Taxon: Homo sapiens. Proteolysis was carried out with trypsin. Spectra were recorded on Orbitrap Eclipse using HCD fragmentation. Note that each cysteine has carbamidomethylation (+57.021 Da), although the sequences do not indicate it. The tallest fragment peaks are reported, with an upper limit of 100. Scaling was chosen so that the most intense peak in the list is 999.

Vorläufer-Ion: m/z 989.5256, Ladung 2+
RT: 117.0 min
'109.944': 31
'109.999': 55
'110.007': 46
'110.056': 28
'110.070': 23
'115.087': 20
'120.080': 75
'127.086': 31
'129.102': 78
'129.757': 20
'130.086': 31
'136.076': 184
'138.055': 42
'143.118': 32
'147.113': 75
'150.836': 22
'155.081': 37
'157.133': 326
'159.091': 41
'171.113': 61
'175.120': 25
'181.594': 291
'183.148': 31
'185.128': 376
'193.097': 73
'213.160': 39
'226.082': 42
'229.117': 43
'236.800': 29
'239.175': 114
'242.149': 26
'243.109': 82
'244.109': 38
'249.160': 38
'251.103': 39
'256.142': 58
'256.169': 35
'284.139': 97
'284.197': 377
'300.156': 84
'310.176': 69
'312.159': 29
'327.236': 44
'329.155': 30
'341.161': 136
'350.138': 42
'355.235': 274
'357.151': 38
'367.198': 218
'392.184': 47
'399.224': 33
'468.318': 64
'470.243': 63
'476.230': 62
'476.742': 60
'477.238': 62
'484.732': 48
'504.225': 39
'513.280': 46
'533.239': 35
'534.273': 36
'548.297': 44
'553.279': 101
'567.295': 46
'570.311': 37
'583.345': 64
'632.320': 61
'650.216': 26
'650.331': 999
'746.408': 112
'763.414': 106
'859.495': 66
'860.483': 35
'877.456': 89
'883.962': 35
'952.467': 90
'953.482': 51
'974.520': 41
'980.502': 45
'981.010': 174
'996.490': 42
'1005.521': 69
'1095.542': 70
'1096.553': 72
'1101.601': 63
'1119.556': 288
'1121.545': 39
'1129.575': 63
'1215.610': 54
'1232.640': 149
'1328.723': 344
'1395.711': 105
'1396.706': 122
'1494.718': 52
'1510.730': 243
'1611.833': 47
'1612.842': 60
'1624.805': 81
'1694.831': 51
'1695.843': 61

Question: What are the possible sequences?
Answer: ALVAIDYINQNLPWGYK
Conf.: confident, 99%

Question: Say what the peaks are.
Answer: 147.113 y1 +K; 310.176 y2 +Y; 367.198 y3 +G; 553.279 y4 +W; 650.331 y5 +P; 763.414 y6 +L; 877.456 y7 +N; 1005.521 y8 +Q; 1119.556 y9 +N; 1232.640 y10 +I; 1395.711 y11 +Y; 1510.730 y12 +D; 1694.831 y14 +AI; 185.128 b2 +AL; 284.197 b3 +V; 355.235 b4 +A; 468.318 b5 +I; 583.345 b6 +D; 746.408 b7 +Y; 859.495 b8 +I; 1101.601 b10 +NQ; 1328.723 b12 +NL; 1611.833 b14 +PW; 129.102 y1-H2O; 130.086 y1-NH3; 1215.610 y10-NH3; 157.133 a2; 981.010 prec-NH3++; 143.118 internal VA-CO; 171.113 internal VA; 213.160 internal LV; 229.117 internal ID; 243.109 internal NQ; 244.109 internal WG; 256.142 internal PW-CO; 284.139 internal PW; 300.156 internal AID; 341.161 internal PWG; 357.151 internal NQN; 392.184 internal IDY; 399.224 internal VAID; 504.225 internal PWGY; 136.076 immonium Y; 159.091 immonium W; 1396.706 y11 iso1; 1612.842 b14 iso1; 1695.843 y14 iso1

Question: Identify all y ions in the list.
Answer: y1, y2, y3, y4, y5, y6, y7, y8, y9, y10, y11, y12 and y14.

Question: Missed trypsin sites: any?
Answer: No site was missed.